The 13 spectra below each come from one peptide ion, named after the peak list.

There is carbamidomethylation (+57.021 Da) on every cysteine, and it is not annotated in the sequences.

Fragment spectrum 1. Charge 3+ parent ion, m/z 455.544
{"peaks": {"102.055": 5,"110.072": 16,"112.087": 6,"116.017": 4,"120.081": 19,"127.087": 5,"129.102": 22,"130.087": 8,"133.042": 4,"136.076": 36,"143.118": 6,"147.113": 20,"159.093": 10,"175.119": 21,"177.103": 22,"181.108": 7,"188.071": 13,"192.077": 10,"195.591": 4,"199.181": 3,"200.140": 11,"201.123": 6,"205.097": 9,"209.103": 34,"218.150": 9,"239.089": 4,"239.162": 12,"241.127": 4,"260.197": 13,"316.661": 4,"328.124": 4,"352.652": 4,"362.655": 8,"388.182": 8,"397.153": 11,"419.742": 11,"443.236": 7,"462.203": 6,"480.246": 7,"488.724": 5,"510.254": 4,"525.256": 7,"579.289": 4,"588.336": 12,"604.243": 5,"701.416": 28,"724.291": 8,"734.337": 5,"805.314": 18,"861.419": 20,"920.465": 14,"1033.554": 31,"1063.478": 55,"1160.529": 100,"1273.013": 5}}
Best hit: GFPSDGEESQRR
How sure: 90%
Labelled peaks:
- y1, 175.119
- y7, 861.419
- y8²⁺, 488.724
- y9, 1063.478
- y10, 1160.529
- b2, 205.097
- a2, 177.103
- imm(E), 102.055
- imm(R-NH3), 112.087
- imm(F), 120.081

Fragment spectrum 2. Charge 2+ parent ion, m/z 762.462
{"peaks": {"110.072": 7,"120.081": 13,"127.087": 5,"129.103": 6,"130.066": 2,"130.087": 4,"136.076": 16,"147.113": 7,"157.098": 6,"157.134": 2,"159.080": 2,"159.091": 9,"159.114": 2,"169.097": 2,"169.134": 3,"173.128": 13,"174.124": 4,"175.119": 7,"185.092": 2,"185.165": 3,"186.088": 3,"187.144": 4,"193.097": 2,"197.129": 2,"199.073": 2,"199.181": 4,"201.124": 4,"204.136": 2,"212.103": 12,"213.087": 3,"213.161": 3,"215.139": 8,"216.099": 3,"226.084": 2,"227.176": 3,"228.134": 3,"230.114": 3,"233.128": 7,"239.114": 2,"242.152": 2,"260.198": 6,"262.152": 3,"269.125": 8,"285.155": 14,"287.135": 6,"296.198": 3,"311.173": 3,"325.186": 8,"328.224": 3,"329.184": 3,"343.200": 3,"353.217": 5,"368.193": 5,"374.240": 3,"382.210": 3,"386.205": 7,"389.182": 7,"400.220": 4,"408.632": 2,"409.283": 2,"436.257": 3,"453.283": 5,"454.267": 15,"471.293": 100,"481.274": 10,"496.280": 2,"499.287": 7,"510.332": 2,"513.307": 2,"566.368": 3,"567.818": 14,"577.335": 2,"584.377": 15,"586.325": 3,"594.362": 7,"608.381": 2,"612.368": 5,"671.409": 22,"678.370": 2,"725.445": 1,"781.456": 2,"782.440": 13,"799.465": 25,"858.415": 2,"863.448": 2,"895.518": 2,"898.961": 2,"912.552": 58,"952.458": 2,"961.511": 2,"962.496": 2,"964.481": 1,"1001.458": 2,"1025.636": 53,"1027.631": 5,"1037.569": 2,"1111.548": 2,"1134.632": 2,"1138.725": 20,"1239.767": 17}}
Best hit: VGQTLLLQSLPNLK
How sure: 99%
Labelled peaks:
- y1, 147.113
- y2, 260.198
- y3, 374.240
- y4, 471.293
- y5, 584.377
- y6, 671.409
- y7, 799.465
- y8, 912.552
- y9, 1025.636
- y10, 1138.725
- y11, 1239.767
- b2, 157.098
- b3, 285.155
- b4, 386.205
- b5, 499.287
- b6, 612.368
- y1-NH3, 130.087
- y4-H2O, 453.283
- y4-NH3, 454.267
- y7-H2O, 781.456
- y7-NH3, 782.440
- y8-NH3, 895.518
- b4-H2O, 368.193
- b5-H2O, 481.274
- b6-H2O, 594.362
- a2, 129.103
- internal SL-CO, 173.128
- internal GQ, 186.088
- internal TL-CO, 187.144
- internal TL-H2O, 197.129
- internal LL-CO, 199.181
- internal SL, 201.124
- internal PN, 212.103
- internal TL, 215.139
- internal QS, 216.099
- internal LL, 227.176
- internal NL, 228.134
- internal QT, 230.114
- internal LQ, 242.152
- internal GQT-H2O, 269.125
- internal GQT, 287.135
- internal LQS-H2O, 311.173
- internal LPN, 325.186
- internal TLL, 328.224
- internal LQS, 329.184
- internal QTL, 343.200
- internal GQTL, 400.220

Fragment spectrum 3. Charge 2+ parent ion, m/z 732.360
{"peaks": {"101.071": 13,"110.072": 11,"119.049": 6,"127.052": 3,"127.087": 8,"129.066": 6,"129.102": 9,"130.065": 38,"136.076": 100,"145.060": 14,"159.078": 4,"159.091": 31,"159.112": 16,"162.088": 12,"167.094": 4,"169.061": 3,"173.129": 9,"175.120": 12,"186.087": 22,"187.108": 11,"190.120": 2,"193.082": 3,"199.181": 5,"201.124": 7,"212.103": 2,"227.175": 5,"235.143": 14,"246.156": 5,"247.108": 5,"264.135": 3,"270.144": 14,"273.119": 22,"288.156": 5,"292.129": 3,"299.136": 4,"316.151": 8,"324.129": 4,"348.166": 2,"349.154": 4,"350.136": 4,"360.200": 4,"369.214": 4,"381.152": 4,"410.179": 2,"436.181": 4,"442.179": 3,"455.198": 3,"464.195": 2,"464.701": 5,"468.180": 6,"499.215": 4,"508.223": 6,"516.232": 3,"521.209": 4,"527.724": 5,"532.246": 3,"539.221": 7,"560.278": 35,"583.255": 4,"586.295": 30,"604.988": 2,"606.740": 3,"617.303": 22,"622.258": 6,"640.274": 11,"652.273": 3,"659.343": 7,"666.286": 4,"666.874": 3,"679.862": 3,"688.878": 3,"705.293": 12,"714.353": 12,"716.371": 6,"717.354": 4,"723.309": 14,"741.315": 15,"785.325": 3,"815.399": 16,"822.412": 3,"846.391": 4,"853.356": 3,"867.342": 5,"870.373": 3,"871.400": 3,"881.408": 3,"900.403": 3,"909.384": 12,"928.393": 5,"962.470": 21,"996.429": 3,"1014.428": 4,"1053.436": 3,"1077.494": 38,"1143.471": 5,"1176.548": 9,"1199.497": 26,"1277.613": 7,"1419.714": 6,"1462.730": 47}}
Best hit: SVTVDFTQPEGQR
How sure: 99%
Labelled peaks:
- y1, 175.120
- y3, 360.200
- y5, 586.295
- y6, 714.353
- y7, 815.399
- y8, 962.470
- y9, 1077.494
- y11, 1277.613
- b2, 187.108
- b3, 288.156
- b3-H2O, 270.144
- b4-H2O, 369.214
- a2, 159.112
- internal TVD, 316.151
- imm(Q), 101.071

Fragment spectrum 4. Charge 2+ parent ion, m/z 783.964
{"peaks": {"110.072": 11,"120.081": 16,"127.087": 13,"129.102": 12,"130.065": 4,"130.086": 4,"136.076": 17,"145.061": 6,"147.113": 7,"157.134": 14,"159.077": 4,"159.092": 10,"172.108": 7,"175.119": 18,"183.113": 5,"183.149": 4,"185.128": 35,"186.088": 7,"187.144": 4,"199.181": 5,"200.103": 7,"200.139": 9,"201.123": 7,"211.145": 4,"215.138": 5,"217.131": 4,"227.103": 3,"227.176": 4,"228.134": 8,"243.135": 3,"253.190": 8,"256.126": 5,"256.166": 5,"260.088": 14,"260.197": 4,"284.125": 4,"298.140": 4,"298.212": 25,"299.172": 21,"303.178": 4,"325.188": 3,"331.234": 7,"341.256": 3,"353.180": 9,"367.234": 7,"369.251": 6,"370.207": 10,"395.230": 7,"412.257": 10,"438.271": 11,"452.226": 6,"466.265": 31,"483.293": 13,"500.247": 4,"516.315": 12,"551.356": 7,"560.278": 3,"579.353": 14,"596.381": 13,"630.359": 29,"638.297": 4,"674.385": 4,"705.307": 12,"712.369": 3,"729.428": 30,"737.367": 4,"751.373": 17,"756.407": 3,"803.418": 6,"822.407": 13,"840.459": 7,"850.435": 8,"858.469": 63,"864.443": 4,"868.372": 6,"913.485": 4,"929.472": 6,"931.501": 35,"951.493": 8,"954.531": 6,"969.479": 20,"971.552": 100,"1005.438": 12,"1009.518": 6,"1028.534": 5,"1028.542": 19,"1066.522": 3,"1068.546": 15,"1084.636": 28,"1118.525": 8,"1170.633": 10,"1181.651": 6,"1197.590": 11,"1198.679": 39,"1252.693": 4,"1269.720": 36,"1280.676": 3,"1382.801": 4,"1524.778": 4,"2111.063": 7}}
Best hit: LAIANLLEVNGQALK
How sure: 99%
Labelled peaks:
- y1, 147.113
- y2, 260.197
- y3, 331.234
- y5, 516.315
- y6, 630.359
- y7, 729.428
- y8, 858.469
- y9, 971.552
- y10, 1084.636
- y11, 1198.679
- y12, 1269.720
- y13, 1382.801
- b2, 185.128
- b3, 298.212
- b4, 369.251
- b5, 483.293
- b6, 596.381
- y1-H2O, 129.102
- y1-NH3, 130.086
- y8-H2O, 840.459
- y9-NH3, 954.531
- y11-NH3, 1181.651
- y12-NH3, 1252.693
- b5-NH3, 466.265
- b6-NH3, 579.353
- a2, 157.134
- a4, 341.256
- internal QA-CO, 172.108
- internal AN, 186.088
- internal LL-CO, 199.181
- internal QA, 200.103
- internal NL-CO, 200.139
- internal LE-CO, 215.138
- internal LL, 227.176
- internal NL, 228.134
- internal LE, 243.135
- internal AIA, 256.166
- internal IAN, 299.172
- internal AIAN, 370.207
- internal IANL, 412.257

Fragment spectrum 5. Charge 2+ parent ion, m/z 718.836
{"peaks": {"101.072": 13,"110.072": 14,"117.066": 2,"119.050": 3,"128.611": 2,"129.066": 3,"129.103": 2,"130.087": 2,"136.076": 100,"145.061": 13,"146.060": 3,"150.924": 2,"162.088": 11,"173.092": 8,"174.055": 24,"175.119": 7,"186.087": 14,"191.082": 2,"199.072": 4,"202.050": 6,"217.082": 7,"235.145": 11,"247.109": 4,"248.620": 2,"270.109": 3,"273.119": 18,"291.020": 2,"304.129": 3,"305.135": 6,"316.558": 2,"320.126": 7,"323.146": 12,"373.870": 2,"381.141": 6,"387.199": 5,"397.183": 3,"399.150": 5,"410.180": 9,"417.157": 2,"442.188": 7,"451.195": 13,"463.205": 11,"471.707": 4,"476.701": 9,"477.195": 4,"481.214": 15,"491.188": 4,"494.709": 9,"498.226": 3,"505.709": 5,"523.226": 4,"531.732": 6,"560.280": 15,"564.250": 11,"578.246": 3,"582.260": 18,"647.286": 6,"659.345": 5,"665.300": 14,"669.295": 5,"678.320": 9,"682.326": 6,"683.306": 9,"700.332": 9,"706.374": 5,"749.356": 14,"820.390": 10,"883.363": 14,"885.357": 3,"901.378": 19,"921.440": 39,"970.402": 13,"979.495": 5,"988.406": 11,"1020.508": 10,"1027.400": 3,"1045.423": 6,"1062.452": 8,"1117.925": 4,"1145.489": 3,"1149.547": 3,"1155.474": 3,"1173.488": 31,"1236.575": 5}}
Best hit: EASEVTAAQYPDR
How sure: 99%
Labelled peaks:
- y1, 175.119
- y3, 387.199
- y5, 678.320
- y6, 749.356
- y7, 820.390
- y8, 921.440
- y9, 1020.508
- y10, 1149.547
- y11, 1236.575
- b4, 417.157
- y2-NH3, 273.119
- b3-H2O, 270.109
- b4-H2O, 399.150
- b5-H2O, 498.226
- a2, 173.092
- imm(Q), 101.072
- imm(Y), 136.076

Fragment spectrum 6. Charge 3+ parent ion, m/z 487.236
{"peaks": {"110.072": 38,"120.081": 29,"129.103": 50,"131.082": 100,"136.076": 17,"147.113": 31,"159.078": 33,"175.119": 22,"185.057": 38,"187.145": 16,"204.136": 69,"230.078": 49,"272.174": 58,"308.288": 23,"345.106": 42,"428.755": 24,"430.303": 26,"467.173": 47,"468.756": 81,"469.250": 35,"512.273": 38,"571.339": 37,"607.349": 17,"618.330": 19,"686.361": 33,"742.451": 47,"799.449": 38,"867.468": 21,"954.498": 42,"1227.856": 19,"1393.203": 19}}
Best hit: SADYSHLDWIPR
How sure: 99%
Labelled peaks:
- y1, 175.119
- y2, 272.174
- y4, 571.339
- y5, 686.361
- y6, 799.449
- y7²⁺, 468.756
- y8²⁺, 512.273
- b2, 159.078
- a2, 131.082
- imm(H), 110.072
- imm(Y), 136.076

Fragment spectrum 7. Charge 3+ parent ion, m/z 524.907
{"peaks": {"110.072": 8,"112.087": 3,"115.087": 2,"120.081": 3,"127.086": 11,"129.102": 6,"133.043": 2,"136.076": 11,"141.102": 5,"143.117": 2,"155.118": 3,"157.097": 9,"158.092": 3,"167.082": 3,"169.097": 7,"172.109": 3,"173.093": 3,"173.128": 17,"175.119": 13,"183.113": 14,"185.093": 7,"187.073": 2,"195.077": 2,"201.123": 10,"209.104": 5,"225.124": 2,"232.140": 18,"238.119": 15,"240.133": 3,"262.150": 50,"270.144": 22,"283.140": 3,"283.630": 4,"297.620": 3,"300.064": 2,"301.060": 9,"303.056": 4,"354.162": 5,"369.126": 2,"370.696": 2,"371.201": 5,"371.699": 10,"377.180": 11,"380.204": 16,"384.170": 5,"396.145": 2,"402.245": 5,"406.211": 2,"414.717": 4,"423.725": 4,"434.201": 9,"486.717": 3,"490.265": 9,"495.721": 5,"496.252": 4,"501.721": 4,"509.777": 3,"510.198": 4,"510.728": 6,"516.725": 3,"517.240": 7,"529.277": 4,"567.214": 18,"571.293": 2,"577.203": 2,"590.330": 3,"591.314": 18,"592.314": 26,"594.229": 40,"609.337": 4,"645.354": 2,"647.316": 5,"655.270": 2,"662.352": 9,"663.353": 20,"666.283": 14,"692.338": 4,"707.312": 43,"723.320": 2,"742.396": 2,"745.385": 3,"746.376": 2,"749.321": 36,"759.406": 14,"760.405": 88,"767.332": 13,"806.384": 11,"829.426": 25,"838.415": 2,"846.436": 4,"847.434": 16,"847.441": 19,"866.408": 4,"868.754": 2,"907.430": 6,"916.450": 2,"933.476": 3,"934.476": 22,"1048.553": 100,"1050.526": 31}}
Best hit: HADGEGVTVLCSDGR
How sure: 99%
Labelled peaks:
- y1, 175.119
- y2, 232.140
- y4, 434.201
- y5, 594.229
- y5²⁺, 297.620
- y6, 707.312
- y6²⁺, 354.162
- y7, 806.384
- y8, 907.430
- b2, 209.104
- b5, 510.198
- b6, 567.214
- b7, 666.283
- b8, 767.332
- b8²⁺, 384.170
- b9, 866.408
- y1-NH3, 158.092
- y5-NH3, 577.203
- b8-H2O, 749.321
- imm(H), 110.072
- imm(R-NH3), 112.087
- imm(C(cam)), 133.043

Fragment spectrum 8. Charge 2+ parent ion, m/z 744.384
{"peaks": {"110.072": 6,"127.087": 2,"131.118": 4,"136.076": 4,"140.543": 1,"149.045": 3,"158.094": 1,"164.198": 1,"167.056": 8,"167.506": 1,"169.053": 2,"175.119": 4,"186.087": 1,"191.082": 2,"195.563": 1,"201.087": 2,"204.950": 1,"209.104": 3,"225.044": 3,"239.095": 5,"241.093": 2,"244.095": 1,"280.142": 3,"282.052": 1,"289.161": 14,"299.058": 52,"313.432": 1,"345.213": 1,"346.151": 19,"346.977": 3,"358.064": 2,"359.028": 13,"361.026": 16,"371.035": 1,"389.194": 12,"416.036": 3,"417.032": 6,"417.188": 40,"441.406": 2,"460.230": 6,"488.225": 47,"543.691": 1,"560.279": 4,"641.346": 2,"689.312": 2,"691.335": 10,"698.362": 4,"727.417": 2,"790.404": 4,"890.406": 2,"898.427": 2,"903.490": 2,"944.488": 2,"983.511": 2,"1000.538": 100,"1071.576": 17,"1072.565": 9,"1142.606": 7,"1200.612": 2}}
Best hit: [-17.0265]-QPHAAPLVSSLDNR
How sure: 99%
Labelled peaks:
- y1, 175.119
- y2, 289.161
- y6, 691.335
- y7, 790.404
- y8, 903.490
- y9, 1000.538
- y10, 1071.576
- y11, 1142.606
- b3, 346.151
- b4, 417.188
- b5, 488.225
- b7, 698.362
- y1-NH3, 158.094
- y9-NH3, 983.511
- b2-H2O, 191.082
- a4, 389.194
- a5, 460.230
- internal HA, 209.104
- internal HAA, 280.142
- imm(H), 110.072

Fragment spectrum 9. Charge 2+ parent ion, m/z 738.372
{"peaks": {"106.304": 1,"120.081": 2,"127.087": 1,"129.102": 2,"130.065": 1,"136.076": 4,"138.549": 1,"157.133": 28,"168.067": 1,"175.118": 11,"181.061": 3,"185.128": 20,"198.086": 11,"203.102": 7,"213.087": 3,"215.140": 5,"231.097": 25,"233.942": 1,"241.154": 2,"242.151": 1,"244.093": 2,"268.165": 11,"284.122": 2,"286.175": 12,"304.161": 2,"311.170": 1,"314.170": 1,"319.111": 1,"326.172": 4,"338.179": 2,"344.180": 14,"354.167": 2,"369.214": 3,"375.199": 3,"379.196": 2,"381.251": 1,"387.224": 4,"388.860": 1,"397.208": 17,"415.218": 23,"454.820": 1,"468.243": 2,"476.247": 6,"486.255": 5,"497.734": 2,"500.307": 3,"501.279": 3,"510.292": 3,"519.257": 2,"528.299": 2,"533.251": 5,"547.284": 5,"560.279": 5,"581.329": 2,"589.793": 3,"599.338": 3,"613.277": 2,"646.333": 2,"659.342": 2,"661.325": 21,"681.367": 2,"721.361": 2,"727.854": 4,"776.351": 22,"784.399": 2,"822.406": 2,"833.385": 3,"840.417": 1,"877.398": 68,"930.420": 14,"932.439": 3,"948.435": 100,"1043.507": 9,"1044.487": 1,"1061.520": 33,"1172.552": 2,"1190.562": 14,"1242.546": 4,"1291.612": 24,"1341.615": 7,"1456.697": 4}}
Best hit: AITELATDNATAER
How sure: 99%
Labelled peaks:
- y1, 175.118
- y2, 304.161
- y3, 375.199
- y4, 476.247
- y5, 547.284
- y6, 661.325
- y7, 776.351
- y8, 877.398
- y9, 948.435
- y10, 1061.520
- y11, 1190.562
- y12, 1291.612
- b2, 185.128
- b3, 286.175
- b4, 415.218
- b5, 528.299
- b6, 599.338
- y9-H2O, 930.420
- y10-H2O, 1043.507
- y10-NH3, 1044.487
- y11-H2O, 1172.552
- b3-H2O, 268.165
- b4-H2O, 397.208
- b5-H2O, 510.292
- b6-H2O, 581.329
- a2, 157.133
- a4, 387.224
- a5, 500.307
- internal TE-CO, 203.102
- internal TE-H2O, 213.087
- internal IT, 215.140
- internal TE, 231.097
- internal ELA, 314.170
- internal ITE-H2O, 326.172
- internal ITE, 344.180

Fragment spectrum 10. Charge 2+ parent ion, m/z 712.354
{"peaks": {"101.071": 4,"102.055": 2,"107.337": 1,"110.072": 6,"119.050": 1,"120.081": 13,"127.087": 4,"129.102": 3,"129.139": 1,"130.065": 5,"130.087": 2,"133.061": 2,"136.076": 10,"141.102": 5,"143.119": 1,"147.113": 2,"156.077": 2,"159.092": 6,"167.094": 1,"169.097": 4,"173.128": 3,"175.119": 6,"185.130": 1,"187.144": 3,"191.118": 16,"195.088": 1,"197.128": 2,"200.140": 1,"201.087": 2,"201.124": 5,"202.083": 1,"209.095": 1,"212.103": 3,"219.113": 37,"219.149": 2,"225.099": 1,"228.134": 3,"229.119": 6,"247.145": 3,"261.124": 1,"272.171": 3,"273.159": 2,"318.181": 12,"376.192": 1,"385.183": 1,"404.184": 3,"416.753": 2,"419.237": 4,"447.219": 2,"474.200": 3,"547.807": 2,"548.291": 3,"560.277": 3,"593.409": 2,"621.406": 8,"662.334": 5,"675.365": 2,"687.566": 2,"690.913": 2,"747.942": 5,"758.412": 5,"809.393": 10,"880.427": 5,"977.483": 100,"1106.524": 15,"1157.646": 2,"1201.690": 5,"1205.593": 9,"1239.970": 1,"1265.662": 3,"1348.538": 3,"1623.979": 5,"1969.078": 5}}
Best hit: AFVEPAFNEFPR
How sure: 99%
Labelled peaks:
- y1, 175.119
- y2, 272.171
- y3, 419.237
- y6, 809.393
- y7, 880.427
- y8, 977.483
- y9, 1106.524
- y10, 1205.593
- b2, 219.113
- b3, 318.181
- b4, 447.219
- a2, 191.118
- internal PA-CO, 141.102
- internal PA, 169.097
- internal VE-CO, 201.124
- internal FV-CO, 219.149
- internal VE, 229.119
- internal FV, 247.145
- imm(E), 102.055
- imm(F), 120.081

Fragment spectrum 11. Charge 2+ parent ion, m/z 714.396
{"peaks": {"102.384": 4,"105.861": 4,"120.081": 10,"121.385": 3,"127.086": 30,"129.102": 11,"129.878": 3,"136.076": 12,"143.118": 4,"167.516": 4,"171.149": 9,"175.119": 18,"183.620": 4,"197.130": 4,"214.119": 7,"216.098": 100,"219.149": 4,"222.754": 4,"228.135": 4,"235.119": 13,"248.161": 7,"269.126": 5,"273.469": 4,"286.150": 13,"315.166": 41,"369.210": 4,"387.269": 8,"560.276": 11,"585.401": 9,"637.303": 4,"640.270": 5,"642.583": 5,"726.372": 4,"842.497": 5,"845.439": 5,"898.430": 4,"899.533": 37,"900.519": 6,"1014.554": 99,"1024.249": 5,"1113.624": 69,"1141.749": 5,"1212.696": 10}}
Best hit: TNVVDGQEVVIVR
How sure: 99%
Labelled peaks:
- y1, 175.119
- y3, 387.269
- y5, 585.401
- y7, 842.497
- y8, 899.533
- y9, 1014.554
- y10, 1113.624
- y11, 1212.696
- b2, 216.098
- b3, 315.166
- internal NV, 214.119

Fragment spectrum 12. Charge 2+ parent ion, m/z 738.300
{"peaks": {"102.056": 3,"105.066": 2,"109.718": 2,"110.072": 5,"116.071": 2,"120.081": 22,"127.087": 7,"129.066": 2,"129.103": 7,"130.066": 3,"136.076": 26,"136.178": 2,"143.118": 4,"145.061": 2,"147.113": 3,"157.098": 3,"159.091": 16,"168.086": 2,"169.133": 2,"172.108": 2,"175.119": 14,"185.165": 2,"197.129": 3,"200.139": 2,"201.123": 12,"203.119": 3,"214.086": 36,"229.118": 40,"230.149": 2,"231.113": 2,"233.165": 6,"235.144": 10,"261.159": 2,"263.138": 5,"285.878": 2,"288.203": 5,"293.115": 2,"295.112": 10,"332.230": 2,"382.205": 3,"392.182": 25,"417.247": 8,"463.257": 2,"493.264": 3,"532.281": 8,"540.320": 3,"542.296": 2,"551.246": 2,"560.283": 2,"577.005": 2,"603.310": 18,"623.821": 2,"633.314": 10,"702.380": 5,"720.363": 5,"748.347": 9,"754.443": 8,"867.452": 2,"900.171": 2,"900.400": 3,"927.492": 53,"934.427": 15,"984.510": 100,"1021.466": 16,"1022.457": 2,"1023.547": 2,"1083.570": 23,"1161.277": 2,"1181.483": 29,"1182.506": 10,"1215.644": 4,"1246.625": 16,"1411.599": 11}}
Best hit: FM[+15.9949]CSWDTDIER
How sure: 98%
Labelled peaks:
- y1, 175.119
- y3, 417.247
- y4, 532.281
- y5, 633.314
- y6, 748.347
- y7, 934.427
- y8, 1021.466
- y9, 1181.483
- b2, 295.112
- b2-CH4SO, 231.113
- imm(E), 102.056
- imm(F), 120.081
- imm(W), 159.091

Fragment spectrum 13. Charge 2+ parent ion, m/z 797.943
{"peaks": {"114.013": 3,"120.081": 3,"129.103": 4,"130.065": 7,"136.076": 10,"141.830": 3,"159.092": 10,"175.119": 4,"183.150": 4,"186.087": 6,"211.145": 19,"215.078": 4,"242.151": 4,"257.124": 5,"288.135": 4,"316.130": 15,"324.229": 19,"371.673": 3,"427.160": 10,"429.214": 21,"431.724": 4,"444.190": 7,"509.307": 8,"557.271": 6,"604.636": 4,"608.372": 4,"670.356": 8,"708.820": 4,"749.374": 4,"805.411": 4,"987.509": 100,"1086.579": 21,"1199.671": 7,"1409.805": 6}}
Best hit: GQPLLVPESIAVSER
How sure: 90%
Labelled peaks:
- y1, 175.119
- y9, 987.509
- y10, 1086.579
- y11, 1199.671
- y13, 1409.805
- b2, 186.087
- b5, 509.307
- b6, 608.372
- internal PL-CO, 183.150
- internal PL, 211.145
- internal PLL, 324.229

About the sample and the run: Derived from Pseudomonas aeruginosa BWHPSA046. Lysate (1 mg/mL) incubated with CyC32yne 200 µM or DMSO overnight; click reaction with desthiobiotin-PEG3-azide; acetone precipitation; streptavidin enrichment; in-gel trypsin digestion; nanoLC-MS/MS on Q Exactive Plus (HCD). enzyme=trypsin. Acquired on Q Exactive Plus. Fragment m/z values are singly charged equivalents where a charge could be assigned, and as recorded otherwise.